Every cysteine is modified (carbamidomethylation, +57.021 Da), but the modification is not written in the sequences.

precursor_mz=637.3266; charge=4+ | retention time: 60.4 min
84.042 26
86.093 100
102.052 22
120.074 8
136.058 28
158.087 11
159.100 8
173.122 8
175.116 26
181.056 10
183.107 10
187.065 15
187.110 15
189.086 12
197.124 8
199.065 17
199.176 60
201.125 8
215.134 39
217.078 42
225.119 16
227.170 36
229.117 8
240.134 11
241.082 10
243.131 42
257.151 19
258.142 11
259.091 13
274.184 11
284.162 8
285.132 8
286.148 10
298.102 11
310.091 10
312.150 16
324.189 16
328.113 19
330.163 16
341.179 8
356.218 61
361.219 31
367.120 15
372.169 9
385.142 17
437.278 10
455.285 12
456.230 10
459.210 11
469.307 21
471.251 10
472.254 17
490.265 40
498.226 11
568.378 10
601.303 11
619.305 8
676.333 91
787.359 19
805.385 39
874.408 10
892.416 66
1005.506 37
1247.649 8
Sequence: LIELVEESGISELEISEGEESVR
Conf.: firm, 99%
Could also be: none in contention
Modifications: none
Monoisotopic mass: 2545.2647 Da
Precursor error: +5.0 ppm
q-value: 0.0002
Neutral mass: 2545.277 Da
Order taken from the database: E6-E12, L13-E14
Fragment annotation: 158.087 y1-NH3, 175.116 y1, 187.110 int SV, 199.176 a2, 201.125 int IS, 227.170 b2, 229.117 int VE, 240.134 int SGI-H2O, 241.082 int EE-H2O, 243.131 int IE, 257.151 y2-NH3, 258.142 int SGI, 259.091 int EE, 274.184 y2, 330.163 y6-NH3²⁺, 356.218 b3, 361.219 y3, 455.285 int IELV, 459.210 int SELE, 469.307 b4, 471.251 int ELVE, 472.254 y4-H2O, 490.265 y4, 568.378 b5, 601.303 y5-H2O, 619.305 y5, 676.333 y6, 787.359 y7-H2O, 805.385 y7, 874.408 y8-H2O, 892.416 y8, 1005.506 y9, 1247.649 y11

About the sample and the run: For digestion, trypsin was used.